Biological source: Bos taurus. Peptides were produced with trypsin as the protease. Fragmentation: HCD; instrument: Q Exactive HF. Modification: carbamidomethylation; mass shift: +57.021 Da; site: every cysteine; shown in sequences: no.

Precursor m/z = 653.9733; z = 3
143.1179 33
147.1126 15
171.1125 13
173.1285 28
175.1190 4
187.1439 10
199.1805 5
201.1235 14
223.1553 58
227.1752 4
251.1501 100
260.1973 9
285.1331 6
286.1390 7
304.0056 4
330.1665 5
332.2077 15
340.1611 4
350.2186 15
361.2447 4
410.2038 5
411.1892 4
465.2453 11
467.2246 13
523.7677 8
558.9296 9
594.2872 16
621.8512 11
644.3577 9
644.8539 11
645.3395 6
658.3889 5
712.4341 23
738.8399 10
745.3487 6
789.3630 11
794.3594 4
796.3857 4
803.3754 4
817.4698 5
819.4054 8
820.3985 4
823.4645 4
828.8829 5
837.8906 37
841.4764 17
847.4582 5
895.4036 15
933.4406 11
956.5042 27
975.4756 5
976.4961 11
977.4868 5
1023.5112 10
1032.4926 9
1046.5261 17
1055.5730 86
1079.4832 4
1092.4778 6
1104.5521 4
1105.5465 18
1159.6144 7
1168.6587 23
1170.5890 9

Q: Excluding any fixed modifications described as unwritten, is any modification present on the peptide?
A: None to report.

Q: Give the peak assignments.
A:
a(2) 143.1179
b(2) 171.1125
y(1) 175.1190
b(3) 286.1390
y(15)+++ 558.9296
y(5) 658.3889
y(13)++ 738.8399
y(14)++ 789.3630
b(16)++ 828.8829
y(15)++ 837.8906
y(16)++ 895.4036
y(8) 975.4756
y(9) 1032.4926

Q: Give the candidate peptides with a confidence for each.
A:
  GIDPTGSYHGDSDLQLER, 99%